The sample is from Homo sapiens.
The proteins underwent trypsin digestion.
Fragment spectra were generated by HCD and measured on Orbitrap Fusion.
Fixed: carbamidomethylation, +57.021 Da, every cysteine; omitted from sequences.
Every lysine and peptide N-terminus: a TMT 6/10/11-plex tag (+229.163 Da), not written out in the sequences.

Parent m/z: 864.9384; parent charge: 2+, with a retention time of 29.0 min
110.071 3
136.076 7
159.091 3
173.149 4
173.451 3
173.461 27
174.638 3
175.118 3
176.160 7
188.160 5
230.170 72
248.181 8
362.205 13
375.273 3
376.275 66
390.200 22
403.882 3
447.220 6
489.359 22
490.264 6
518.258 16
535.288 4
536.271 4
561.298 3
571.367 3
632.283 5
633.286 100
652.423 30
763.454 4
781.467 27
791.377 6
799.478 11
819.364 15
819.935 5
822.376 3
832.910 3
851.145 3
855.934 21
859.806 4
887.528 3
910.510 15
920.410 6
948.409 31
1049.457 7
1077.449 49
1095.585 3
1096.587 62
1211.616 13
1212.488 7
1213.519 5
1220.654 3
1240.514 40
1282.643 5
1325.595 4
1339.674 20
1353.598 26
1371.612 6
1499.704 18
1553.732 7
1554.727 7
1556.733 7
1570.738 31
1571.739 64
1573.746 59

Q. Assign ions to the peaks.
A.
mz,ion
376.28,y_1
489.36,y_2
652.42,y_3
781.47,y_4
910.51,y_5
1096.59,y_6
1211.62,y_7
1282.64,y_8
1339.67,y_9
390.20,b_1
447.22,b_2
518.26,b_3
633.29,b_4
819.36,b_5
948.41,b_6
1077.45,b_7
1240.51,b_8
1353.60,b_9
763.45,y_4-H2O
362.21,a_1
490.26,a_3
920.41,a_6
1049.46,a_7
1325.60,a_9
855.93,p-H2O++
136.08,immonium Y
159.09,immonium W
230.17,intact tag

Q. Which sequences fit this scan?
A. CGADWEEYIK [99%]

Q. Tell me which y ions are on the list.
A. y1, y2, y3, y4, y5, y6, y7, y8 and y9.